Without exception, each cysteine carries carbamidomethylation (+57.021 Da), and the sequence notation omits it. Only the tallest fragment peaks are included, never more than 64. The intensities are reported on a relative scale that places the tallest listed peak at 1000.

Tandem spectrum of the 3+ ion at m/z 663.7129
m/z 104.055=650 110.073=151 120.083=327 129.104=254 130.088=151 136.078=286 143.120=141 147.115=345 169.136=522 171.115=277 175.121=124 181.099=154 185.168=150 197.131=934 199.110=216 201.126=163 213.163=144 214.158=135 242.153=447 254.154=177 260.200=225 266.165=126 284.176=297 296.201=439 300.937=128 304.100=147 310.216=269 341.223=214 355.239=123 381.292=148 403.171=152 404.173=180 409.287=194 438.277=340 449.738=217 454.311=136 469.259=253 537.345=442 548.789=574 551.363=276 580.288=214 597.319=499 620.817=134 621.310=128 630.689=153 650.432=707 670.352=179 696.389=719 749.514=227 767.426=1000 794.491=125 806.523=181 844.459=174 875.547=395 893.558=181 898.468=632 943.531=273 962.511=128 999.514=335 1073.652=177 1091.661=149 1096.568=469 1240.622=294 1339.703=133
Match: VPVIQIVGSPTMAVQNAHK [fairly high, 85%] / PVVIQIVGSPTMAVQNAHK [very low, 15%]
Calculated monoisotopic mass: 1988.0877 Da; Mass error: +14.6 ppm; Observed mass: 1988.117 Da; Order taken from the database: N16-A17
Assigned peaks (top candidate):
ion	m/z
y(1)	147.115
y(2)	284.176
y(4)	469.259
y(5)	597.319
y(6)	696.389
y(7)	767.426
y(8)	898.468
y(8)^2	449.738
y(9)	999.514
y(10)	1096.568
y(10)^2	548.789
y(12)	1240.622
y(12)^2	620.817
y(13)	1339.703
y(13)^2	670.352
y(18)^3	630.689
b(2)	197.131
b(3)	296.201
b(4)	409.287
b(5)	537.345
b(6)	650.432
b(8)	806.523
b(9)	893.558
b(11)	1091.661
y(1)-H2O	129.104
y(1)-NH3	130.088
y(2)-H2O	266.165
y(5)-NH3	580.288
b(9)-H2O	875.547
b(11)-H2O	1073.652
a(2)	169.136
a(4)	381.292
int. AV-CO	143.120
int. AV	171.115
int. PT-H2O	181.099
int. VI-CO	185.168
int. PT	199.110
int. VI	213.163
int. IQ-CO	214.158
int. IQ	242.153
int. PVI	310.216
int. VIQ	341.223
int. IQI	355.239
int. PVIQ	438.277
int. VIQI	454.311
int. PVIQI	551.363
M immonium	104.055
H immonium	110.073

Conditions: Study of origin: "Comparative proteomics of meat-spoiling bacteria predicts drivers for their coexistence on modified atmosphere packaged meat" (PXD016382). The sample: material: bacterial cells; medium: meat simulation medium; time: exponential growth phase. Proteolysis was carried out with trypsin. Acquisition: HCD on Q Exactive HF-X.